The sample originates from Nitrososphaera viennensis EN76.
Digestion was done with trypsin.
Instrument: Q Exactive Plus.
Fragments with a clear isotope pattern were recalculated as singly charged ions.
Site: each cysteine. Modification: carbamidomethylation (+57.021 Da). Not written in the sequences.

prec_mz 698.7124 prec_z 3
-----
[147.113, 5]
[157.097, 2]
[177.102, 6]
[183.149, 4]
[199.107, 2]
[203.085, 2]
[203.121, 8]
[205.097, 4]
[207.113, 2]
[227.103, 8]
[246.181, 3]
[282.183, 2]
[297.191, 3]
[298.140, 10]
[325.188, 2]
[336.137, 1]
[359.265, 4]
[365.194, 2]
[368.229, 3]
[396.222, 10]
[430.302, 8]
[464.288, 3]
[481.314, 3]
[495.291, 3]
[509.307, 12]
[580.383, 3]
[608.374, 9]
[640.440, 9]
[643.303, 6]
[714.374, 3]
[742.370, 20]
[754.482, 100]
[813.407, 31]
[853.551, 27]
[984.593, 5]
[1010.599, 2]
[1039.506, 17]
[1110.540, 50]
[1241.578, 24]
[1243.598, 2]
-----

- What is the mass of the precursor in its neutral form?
  The expression (m/z − 1.00728) × 3 evaluates to 2093.115 Da.

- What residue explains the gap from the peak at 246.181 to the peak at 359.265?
  The match is leucine or isoleucine (L/I): gap 113.084, residue mass 113.084.

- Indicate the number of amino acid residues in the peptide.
  Peptide length = 21 residues.

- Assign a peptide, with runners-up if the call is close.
  GFMIGHVAPEAMVGGPIALVK - very strong, 99%

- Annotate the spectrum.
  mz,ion
147.113,y1
157.097,int VG
177.102,a2
199.107,int PE-CO
203.085,int AM
205.097,b2
227.103,int PE
246.181,y2
282.183,int PIA
298.140,int APE
325.188,int GGPI
336.137,b3
359.265,y3
365.194,int GHVA
430.302,y4
640.440,y6
643.303,b6
714.374,a7
742.370,b7
754.482,y8
813.407,b8
853.551,y9
984.593,y10
1039.506,b10
1110.540,b11
1241.578,b12

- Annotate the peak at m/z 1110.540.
  The peak at m/z 1110.540 is b11: the first 11 residues (GFMIGHVAPEA), charge 1+.